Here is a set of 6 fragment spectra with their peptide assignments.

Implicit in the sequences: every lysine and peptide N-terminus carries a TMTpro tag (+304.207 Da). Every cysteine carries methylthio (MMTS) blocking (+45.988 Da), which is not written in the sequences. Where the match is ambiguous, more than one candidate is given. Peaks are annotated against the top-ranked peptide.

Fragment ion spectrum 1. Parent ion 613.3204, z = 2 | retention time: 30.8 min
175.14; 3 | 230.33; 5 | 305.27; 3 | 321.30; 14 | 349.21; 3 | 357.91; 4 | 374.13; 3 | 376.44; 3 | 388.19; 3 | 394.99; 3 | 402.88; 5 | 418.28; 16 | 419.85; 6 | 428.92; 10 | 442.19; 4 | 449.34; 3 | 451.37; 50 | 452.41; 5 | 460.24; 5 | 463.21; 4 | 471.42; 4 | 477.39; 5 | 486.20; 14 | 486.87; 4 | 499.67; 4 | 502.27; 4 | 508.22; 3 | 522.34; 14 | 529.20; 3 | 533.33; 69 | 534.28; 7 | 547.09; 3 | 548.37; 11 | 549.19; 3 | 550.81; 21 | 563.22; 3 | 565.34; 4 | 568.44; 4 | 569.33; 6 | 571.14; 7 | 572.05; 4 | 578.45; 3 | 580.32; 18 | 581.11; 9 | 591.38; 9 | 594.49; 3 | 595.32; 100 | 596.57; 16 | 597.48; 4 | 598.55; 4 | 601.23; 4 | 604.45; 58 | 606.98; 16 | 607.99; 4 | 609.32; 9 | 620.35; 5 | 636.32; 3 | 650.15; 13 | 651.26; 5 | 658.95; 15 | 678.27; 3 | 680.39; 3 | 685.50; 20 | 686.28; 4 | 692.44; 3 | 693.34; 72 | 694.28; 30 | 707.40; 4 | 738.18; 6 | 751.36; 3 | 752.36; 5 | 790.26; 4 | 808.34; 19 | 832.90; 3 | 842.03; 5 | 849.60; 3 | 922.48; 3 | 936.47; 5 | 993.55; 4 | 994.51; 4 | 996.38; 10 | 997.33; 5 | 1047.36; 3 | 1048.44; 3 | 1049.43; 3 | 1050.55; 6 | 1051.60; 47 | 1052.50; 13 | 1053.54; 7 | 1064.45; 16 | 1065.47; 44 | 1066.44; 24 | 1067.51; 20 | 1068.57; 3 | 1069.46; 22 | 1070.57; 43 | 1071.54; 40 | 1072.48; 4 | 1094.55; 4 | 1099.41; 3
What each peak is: 175.14 (y1) | 693.34 (y6) | 808.34 (y7) | 533.33 (b2) | 620.35 (b3) | 707.40 (b4) | 936.47 (b6) | 1051.60 (b7) | 502.27 (y4-NH3) | 418.28 (b1 or y3) | 604.45 (p-H2O++) | 534.28 (b2 iso1) | 694.28 (y6 iso1) | 1052.50 (b7 iso1)
Best candidate: LDSSTQDR, very strong, 98%
Error: -0.7 ppm; Taxon: Homo sapiens

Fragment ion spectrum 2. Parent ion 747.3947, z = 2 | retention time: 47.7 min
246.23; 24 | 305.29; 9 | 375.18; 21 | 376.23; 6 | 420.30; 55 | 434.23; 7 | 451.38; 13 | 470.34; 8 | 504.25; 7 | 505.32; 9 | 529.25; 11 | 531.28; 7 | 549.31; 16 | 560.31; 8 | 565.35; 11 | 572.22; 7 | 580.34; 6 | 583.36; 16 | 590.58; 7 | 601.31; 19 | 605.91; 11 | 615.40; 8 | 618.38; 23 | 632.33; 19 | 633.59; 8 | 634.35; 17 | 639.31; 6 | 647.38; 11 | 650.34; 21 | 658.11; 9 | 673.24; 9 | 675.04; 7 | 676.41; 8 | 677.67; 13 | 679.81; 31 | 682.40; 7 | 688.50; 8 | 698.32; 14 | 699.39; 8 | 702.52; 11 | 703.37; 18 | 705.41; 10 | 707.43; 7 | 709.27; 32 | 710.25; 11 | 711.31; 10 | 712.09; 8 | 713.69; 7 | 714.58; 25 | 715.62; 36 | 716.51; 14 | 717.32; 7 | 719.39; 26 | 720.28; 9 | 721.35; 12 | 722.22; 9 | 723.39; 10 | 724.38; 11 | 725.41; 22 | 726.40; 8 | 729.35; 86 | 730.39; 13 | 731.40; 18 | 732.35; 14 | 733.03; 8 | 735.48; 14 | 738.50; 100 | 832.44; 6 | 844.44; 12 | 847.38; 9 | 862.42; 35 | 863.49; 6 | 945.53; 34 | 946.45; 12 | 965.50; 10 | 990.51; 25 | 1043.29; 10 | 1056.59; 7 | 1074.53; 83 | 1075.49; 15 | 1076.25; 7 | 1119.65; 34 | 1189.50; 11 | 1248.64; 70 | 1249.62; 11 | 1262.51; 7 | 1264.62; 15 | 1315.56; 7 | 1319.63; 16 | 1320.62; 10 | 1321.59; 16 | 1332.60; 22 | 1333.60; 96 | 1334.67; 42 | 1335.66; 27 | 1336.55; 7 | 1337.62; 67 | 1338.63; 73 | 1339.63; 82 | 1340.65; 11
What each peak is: 246.23 (y2) | 375.18 (y3) | 504.25 (y4) | 844.44 (y7) | 945.53 (y8) | 1074.53 (y9) | 420.30 (b1) | 549.31 (b2) | 650.34 (b3) | 862.42 (b5) | 990.51 (b6) | 1119.65 (b7) | 1248.64 (b8) | 1319.63 (b9) | 615.40 (y5-NH3) | 1056.59 (y9-H2O) | 531.28 (b2-H2O) | 731.40 (b4-H2O) | 721.35 (a4) | 632.33 (y5 or b3-H2O) | 738.50 (p-H2O++) | 376.23 (y3 iso1) | 863.49 (b5 iso1) | 946.45 (y8 iso1) | 1075.49 (y9 iso1) | 1249.62 (b8 iso1) | 1320.62 (b9 iso1)
Best candidate: DETVLQEEAR, very strong, 99%
Error: +3.6 ppm; Taxon: Homo sapiens

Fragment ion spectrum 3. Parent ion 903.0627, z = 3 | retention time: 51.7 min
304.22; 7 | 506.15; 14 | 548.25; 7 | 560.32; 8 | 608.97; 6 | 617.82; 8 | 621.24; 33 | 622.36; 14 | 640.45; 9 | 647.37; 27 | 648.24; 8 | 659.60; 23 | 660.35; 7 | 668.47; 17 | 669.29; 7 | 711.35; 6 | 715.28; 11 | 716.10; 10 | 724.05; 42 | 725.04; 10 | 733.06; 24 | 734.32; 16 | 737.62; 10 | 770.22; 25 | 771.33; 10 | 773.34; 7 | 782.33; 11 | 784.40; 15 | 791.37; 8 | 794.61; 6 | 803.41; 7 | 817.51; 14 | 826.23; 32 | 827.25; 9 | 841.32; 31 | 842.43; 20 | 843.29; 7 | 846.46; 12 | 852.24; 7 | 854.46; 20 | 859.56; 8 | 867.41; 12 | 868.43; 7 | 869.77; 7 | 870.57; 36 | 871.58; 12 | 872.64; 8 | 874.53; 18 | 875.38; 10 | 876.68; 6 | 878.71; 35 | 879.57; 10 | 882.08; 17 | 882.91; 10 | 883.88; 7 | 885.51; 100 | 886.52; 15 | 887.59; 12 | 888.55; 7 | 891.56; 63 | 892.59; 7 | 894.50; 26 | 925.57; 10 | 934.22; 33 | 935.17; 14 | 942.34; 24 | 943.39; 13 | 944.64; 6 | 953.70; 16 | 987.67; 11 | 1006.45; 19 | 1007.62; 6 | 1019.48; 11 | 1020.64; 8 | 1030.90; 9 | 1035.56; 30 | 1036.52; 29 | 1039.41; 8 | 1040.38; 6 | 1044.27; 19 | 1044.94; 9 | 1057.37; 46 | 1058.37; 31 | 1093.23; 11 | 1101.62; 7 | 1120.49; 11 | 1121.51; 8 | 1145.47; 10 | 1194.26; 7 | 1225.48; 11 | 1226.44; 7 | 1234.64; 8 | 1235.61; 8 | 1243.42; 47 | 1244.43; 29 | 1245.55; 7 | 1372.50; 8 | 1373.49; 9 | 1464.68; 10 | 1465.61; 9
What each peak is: 304.22 (y2) | 506.15 (y4) | 621.24 (y5) | 784.40 (y6) | 841.32 (y7) | 942.34 (y8) | 1057.37 (y9) | 1243.42 (y10) | 1372.50 (y11) | 737.62 (y12++) | 987.67 (y18++) | 1030.90 (y19++) | 548.25 (b2) | 647.37 (b3) | 734.32 (b4) | 791.37 (b5) | 1006.45 (b8) | 1120.49 (b9) | 1234.64 (b10) | 668.47 (b11++) | 1464.68 (b12) | 733.06 (b12++) | 826.23 (b13++) | 934.22 (b15++) | 1044.27 (b17++) | 1101.62 (b18++) | 1145.47 (b19++) | 1039.41 (y9-H2O) | 1225.48 (y10-H2O) | 773.34 (b5-H2O) | 724.05 (b12-H2O++) | 874.53 (b14-H2O++) | 622.36 (y5 iso1) | 648.24 (b3 iso1) | 842.43 (y7 iso1) | 943.39 (y8 iso1) | 1007.62 (b8 iso1) | 1058.37 (y9 iso1) | 1121.51 (b9 iso1) | 1244.43 (y10 iso1) | 1373.49 (y11 iso1) | 1465.61 (b12 iso1)
Best candidate: DQVSGSGANNTEWDTGYDSDER, very strong, 99%
Error: +2.2 ppm; Taxon: Homo sapiens

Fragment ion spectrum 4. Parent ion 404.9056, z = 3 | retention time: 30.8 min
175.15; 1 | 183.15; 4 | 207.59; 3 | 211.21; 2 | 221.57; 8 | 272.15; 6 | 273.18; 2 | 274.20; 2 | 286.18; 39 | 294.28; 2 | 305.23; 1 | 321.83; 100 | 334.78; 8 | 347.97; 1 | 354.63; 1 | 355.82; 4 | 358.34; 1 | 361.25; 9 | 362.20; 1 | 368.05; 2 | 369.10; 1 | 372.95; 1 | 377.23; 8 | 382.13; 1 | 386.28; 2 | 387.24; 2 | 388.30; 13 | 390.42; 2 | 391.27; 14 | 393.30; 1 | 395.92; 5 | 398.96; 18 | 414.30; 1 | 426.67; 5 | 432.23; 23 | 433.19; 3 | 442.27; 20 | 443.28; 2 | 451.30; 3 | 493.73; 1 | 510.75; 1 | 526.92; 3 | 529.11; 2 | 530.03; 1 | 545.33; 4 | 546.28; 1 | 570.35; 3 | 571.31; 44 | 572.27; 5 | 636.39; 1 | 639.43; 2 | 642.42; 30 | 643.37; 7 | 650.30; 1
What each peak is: 361.25 (y3) | 432.23 (y4) | 545.33 (y5) | 642.42 (y6) | 321.83 (y6++) | 386.28 (y7++) | 442.27 (b1) | 221.57 (b1++) | 571.31 (b2) | 286.18 (b2++) | 334.78 (b3++) | 391.27 (b4++) | 426.67 (b5++) | 377.23 (y7-H2O++) | 398.96 (p-H2O+++) | 362.20 (y3 iso1) | 433.19 (y4 iso1) | 443.28 (b1 iso1) | 546.28 (y5 iso1) | 572.27 (b2 iso1) | 643.37 (y6 iso1)
Best candidate: HEPIASVR, very strong, 99%
Error: +0.2 ppm; Taxon: Homo sapiens

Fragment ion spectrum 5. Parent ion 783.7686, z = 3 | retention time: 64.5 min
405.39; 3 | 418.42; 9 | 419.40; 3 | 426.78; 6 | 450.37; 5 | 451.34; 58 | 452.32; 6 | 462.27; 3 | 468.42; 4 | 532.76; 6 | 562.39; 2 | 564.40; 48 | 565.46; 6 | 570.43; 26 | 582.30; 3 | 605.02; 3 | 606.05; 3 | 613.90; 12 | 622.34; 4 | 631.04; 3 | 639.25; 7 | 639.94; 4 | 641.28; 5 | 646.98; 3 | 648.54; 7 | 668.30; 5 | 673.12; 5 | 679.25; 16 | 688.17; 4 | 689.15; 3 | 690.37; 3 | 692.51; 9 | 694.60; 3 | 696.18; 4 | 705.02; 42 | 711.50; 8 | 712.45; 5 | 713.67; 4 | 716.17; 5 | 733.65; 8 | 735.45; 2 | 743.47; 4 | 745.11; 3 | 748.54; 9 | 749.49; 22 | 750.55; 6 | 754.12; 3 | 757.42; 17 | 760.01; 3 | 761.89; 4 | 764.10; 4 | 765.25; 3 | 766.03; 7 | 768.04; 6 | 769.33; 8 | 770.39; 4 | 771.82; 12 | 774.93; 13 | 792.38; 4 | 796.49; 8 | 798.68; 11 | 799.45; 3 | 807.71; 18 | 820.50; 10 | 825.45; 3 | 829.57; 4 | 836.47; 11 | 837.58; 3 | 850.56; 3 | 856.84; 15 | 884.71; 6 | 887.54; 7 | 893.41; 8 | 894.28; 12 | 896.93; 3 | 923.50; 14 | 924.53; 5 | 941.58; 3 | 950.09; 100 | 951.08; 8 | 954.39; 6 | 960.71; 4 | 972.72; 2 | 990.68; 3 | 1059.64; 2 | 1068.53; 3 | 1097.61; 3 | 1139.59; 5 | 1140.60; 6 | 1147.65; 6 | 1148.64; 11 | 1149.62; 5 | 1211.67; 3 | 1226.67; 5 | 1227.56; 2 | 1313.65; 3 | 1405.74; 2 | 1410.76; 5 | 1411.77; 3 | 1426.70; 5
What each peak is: 451.34 (y1) | 564.40 (y2) | 692.51 (y3) | 749.49 (y4) | 836.47 (y5) | 923.50 (y6) | 668.30 (b3) | 796.49 (b4) | 1068.53 (b7) | 1139.59 (b8) | 570.43 (b8++) | 1226.67 (b9) | 613.90 (b9++) | 1313.65 (b10) | 1426.70 (b11) | 757.42 (b12++) | 950.09 (b16++) | 705.02 (b11-H2O++) | 748.54 (b12-H2O++) | 820.50 (b14-H2O++) | 452.32 (y1 iso1) | 565.46 (y2 iso1) | 750.55 (y4 iso1) | 837.58 (y5 iso1) | 924.53 (y6 iso1) | 1227.56 (b9 iso1)
Best candidate: YSLQSANASSLSSGQLK, very strong, 99%
Error: +0.3 ppm; Taxon: Homo sapiens

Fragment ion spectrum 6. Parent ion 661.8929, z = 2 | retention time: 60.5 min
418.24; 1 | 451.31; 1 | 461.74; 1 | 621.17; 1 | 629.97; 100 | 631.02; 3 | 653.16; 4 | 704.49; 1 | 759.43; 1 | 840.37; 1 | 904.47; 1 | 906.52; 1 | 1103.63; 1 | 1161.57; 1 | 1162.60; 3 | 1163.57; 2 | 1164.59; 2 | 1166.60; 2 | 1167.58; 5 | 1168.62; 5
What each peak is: 704.49 (b4) | 653.16 (p-H2O++)
Best candidate: NTLAAM(ox)LIR, strong, 90%
Error: +0.0 ppm; Taxon: Escherichia coli

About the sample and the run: The sample was sourced from Homo sapiens. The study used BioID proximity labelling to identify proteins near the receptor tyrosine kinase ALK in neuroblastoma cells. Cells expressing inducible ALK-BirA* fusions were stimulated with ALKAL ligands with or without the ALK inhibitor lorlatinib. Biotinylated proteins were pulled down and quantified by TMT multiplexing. Recorded for this sample: strain: neuroblastoma cell line expressing inducible ALK-BirA*; material: cells; extract: streptavidin pull-down of biotinylated proteins. Digestion was done with trypsin. Mass spectrometer: Orbitrap Fusion Lumos. Fragmentation method: CID. Fragment m/z values are accurate only to about 0.5.